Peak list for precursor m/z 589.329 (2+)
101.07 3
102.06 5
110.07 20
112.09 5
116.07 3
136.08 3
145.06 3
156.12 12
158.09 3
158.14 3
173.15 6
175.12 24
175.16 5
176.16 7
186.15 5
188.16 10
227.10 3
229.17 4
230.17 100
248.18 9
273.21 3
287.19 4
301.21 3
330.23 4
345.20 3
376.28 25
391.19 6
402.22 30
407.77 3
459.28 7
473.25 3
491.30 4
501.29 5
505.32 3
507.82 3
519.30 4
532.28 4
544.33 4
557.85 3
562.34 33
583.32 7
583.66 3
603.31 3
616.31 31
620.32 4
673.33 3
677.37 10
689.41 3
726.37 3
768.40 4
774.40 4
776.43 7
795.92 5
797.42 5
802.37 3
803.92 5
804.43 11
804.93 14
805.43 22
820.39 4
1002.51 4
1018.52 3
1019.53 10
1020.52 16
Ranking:
- (+229.16)-GDVN(+0.98)GEK(+229.16) (prob. 99%)
Modified residues: a TMT 6/10/11-plex tag on the N-terminus, deamidation on N4 and a TMT 6/10/11-plex tag on K7; Chemical formula: C44[13C]8H86N10[15N]2O18; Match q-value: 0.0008; Observed mass: 1176.643 Da
Peaks accounted for:
imm(E) 102.06
tag ion 230.17
b1 287.19
y1 376.28
b2 402.22
b3 501.29
y2 505.32
y3-H2O 544.33
y3 562.34
b4 616.31
b5 673.33
y4 677.37
y5 776.43

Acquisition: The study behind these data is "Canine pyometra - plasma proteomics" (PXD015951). The sample was obtained from Canis lupus familiaris. Lithium-heparin plasma; BCA, reduction (DTT), alkylation (IAA), acetone precipitation, trypsin digestion; TMT sixplex labelling with pooled internal standard at 126; nanoLC C18 50 cm, 120 min gradient; Q Exactive Plus DDA Top8 positive mode, HCD. Enzyme used for proteolysis: trypsin. The instrument was Q Exactive Plus.